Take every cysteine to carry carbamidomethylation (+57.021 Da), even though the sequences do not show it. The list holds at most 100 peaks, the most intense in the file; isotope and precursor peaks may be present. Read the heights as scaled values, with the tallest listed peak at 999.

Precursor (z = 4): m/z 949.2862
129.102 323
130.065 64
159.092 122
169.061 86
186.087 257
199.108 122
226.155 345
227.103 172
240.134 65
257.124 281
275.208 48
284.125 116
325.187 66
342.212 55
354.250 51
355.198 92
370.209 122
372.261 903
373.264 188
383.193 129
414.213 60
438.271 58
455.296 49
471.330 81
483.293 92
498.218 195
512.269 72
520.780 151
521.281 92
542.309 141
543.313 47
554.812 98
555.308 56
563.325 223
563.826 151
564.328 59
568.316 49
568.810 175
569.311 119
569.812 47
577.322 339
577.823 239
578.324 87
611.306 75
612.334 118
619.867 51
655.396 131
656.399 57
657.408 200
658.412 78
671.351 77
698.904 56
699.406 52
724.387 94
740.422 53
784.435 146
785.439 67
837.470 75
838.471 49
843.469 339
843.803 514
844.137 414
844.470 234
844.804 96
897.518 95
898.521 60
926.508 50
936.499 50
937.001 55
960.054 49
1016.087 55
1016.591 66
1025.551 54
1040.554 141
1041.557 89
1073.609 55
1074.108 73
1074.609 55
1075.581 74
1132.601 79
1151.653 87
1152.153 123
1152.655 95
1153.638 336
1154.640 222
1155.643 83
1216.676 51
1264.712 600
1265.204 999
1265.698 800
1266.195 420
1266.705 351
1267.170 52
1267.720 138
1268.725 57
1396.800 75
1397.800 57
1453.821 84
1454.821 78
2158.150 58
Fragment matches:
- 129.102: y_1-H2O
- 159.092: immonium W
- 169.061: b_2-NH3
- 186.087: b_2
- 199.108: int PE-CO
- 226.155: int PK
- 227.103: int PE
- 257.124: b_3
- 275.208: y_2
- 284.125: int PEG
- 342.212: a_4
- 354.250: y_3-H2O
- 370.209: b_4
- 372.261: y_3
- 373.264: y_3 iso1
- 383.193: int PEGV
- 414.213: int WNL
- 438.271: int NLIP
- 455.296: a_5
- 471.330: y_4
- 483.293: b_5
- 498.218: int PEGVD
- 512.269: b_9-NH3++
- 520.780: b_9++
- 521.281: b_9++ iso1
- 542.309: int KWNL
- 543.313: int KWNL iso1
- 568.316: b_10-H2O++
- 568.810: b_10-NH3++
- 569.311: b_10-NH3++ iso1
- 569.812: b_10-NH3++ iso2
- 577.322: b_10++
- 577.823: b_10++ iso1
- 578.324: b_10++ iso2
- 611.306: int PEGVDI
- 612.334: b_6
- 657.408: y_5
- 658.412: y_5 iso1
- 698.904: y_12++
- 699.406: y_12++ iso1
- 843.469: y_23+++
- 843.803: y_23+++ iso1
- 844.137: y_23+++ iso2
- 844.470: y_23+++ iso3
- 926.508: b_8
- 1016.087: y_18++
- 1016.591: y_18++ iso1
- 1040.554: b_9
- 1041.557: b_9 iso1
- 1073.609: y_19++
- 1074.108: y_19++ iso1
- 1074.609: y_19++ iso2
- 1151.653: y_21++
- 1152.153: y_21++ iso1
- 1152.655: y_21++ iso2
- 1153.638: b_10
- 1154.640: b_10 iso1
- 1155.643: b_10 iso2
- 1216.676: b_33+++
- 1396.800: y_12
- 1397.800: y_12 iso1
- 1453.821: y_13
- 1454.821: y_13 iso1
Proposed sequence: GQALLEKWNLIPEGVDILITHGPPLGFLDWVPKK - 0.99
Formula: C181H281N43O46
Calculated monoisotopic mass: 3793.0971 Da
Mass error: +4.9 ppm
Share of listed intensity explained: 62%
Bonds covered: 19 of 33
Protein's organism: Homo sapiens
Residues the ladder does not order: G1-Q2, K7-W8, P12-E13, G14-V15, I17-H21, P23-D29

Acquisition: Derived from Homo sapiens. Protease used: trypsin. Dissociation method: HCD.